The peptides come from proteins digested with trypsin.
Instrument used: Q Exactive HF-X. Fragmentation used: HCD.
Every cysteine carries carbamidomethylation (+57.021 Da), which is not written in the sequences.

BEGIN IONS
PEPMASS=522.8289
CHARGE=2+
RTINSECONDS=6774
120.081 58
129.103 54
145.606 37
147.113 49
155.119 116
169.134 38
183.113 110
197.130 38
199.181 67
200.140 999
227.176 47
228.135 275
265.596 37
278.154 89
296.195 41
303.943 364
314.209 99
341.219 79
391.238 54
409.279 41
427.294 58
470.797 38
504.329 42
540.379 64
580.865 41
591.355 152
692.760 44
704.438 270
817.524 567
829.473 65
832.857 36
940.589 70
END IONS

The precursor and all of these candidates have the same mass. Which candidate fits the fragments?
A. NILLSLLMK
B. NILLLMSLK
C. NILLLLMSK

A (NILLSLLMK). Per candidate, the matched b and y ions number 8 for A, 6 for B and 6 for C.

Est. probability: 0.99
Interpreted peaks:
147.113	y1
278.154	y2
391.238	y3
591.355	y5
704.438	y6
817.524	y7
228.135	b2
341.219	b3
129.103	y1-18
200.140	a2
199.181	int IL-28
227.176	int IL
296.195	int LLS-18
314.209	int LLS
427.294	int ILLS